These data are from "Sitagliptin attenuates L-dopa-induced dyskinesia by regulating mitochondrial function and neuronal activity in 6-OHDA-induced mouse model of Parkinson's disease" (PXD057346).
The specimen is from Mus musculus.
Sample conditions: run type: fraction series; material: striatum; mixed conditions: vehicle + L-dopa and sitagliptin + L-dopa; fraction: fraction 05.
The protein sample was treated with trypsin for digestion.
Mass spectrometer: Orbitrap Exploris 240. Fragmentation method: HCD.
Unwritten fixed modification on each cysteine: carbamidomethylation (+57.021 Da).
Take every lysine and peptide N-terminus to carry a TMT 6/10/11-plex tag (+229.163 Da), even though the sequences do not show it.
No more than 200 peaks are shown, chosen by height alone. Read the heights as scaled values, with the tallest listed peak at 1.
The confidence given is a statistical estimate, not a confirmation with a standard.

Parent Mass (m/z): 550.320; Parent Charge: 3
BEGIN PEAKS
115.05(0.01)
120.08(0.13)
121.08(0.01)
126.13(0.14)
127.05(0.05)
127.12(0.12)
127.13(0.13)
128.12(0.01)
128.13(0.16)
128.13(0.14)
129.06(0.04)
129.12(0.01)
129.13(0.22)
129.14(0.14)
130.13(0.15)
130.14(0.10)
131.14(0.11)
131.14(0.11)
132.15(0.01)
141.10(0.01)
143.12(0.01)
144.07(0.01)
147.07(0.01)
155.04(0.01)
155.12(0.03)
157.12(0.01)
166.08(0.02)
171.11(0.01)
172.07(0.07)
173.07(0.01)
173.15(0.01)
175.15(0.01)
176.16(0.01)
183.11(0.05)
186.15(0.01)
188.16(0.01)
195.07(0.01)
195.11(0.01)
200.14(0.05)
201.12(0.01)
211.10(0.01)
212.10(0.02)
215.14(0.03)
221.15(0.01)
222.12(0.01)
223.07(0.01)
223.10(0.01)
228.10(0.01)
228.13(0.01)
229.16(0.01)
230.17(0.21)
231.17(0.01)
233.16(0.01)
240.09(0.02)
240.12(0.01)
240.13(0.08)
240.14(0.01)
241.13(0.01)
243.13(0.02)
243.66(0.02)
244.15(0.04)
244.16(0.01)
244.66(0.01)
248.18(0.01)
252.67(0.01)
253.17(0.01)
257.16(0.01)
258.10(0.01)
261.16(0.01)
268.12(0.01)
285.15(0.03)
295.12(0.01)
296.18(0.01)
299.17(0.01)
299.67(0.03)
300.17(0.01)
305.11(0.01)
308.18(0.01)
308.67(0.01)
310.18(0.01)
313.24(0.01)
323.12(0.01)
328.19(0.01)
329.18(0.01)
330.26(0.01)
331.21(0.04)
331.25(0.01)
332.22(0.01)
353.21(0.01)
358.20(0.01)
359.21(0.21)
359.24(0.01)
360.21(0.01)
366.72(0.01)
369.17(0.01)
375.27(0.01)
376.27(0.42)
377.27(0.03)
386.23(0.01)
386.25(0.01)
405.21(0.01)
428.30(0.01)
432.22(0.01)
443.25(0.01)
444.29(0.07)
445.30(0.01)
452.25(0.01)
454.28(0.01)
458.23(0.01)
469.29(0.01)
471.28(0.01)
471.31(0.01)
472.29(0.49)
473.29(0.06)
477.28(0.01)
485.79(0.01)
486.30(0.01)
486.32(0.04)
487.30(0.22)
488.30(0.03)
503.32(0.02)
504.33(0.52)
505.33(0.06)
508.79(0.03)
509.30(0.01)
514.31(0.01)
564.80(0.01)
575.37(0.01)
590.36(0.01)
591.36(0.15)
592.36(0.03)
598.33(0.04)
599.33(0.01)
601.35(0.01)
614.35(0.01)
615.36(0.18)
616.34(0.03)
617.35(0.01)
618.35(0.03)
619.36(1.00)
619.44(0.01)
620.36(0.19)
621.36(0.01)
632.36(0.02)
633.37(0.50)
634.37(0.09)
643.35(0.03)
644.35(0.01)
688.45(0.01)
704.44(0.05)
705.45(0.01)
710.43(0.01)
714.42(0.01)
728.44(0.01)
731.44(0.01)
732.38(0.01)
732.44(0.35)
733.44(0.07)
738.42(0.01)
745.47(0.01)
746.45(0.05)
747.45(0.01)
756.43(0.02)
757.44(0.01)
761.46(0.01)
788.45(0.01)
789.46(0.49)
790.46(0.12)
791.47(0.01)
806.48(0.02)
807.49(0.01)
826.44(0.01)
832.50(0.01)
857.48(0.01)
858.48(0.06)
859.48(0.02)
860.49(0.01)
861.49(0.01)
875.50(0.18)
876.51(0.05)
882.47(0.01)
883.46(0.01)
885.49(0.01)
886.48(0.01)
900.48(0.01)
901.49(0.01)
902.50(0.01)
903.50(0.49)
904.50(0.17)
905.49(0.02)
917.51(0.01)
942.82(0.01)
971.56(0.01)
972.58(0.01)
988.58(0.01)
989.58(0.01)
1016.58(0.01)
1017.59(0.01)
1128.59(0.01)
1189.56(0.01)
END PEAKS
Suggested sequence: ELFLGNIEQK
Confidence in the match: very strong, 99%
Mods: only the fixed ones
Chemical formula: C70[13C]8H127N15[15N]2O21
Share of listed intensity explained: 88%
Bond coverage: 9 of 9
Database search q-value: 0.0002
Protein: Complex I assembly factor ACAD9, mitochondrial (Acad9, Q8JZN5)
Protein's organism: Mus musculus
Observed mass: 1647.938 Da
Fragment matches: imm. F 120.08; imm. F M+1 121.08; tag reporter 126.13; tag reporter 127.12; tag reporter 127.13; tag reporter 128.12; tag reporter 128.13; tag reporter 128.13; tag reporter 129.13; tag reporter 129.14; tag reporter 130.13; tag reporter 130.14; tag reporter 131.14; tag reporter 131.14; tag reporter M+1 132.15; int(LG-CO) 143.12; int(GN-CO) 144.07; int(LG) 171.11; int(GN) 172.07; int(GN) M+1 173.07; int(NI-CO) 200.14; int(IE-CO) 215.14; int(NI) 228.13; tag ion 230.17; tag ion M+1 231.17; int(LF-CO) 233.16; int(EQ-H2O) 240.09; int(IE) 243.13; y2-NH3++ 244.15; y2-NH3++ M+1 244.66; y2++ 252.67; y2++ M+1 253.17; int(EQ) 258.10; int(LF) 261.16; int(LGN) 285.15; y3-H2O++ 308.18; y3-NH3++ 308.67; a1 331.21; a1 M+1 332.22; b1 359.21; y1-NH3 359.24; b1 M+1 360.21; y1 376.27; y1 M+1 377.27; int(FLGN) 432.22; a2 444.29; a2 M+1 445.30; b2-H2O 454.28; b2 472.29; b2 M+1 473.29; y2-H2O 486.32; y2-NH3 487.30; y2-NH3 M+1 488.30; y2 504.33; y2 M+1 505.33; a3 591.36; a3 M+1 592.36; b3-H2O 601.35; y3-H2O 615.36; y3-NH3 616.34; y3-NH3 M+1 617.35; b3 619.36; b3 M+1 620.36; b3 M+2 621.36; y3 633.37; y3 M+1 634.37; a4 704.44; a4 M+1 705.45; b4-H2O 714.42; y4-H2O 728.44; b4 732.44; b4 M+1 733.44; y4 746.45; y4 M+1 747.45; a5 761.46; b5 789.46; b5 M+1 790.46; b5 M+2 791.47; a6 875.50; a6 M+1 876.51; b6-H2O 885.49; y6-NH3 900.48; y6-NH3 M+1 901.49; b6 903.50; b6 M+1 904.50; y6 917.51; a7 988.58; a7 M+1 989.58; b7 1016.58; b7 M+1 1017.59; b8-NH3 1128.59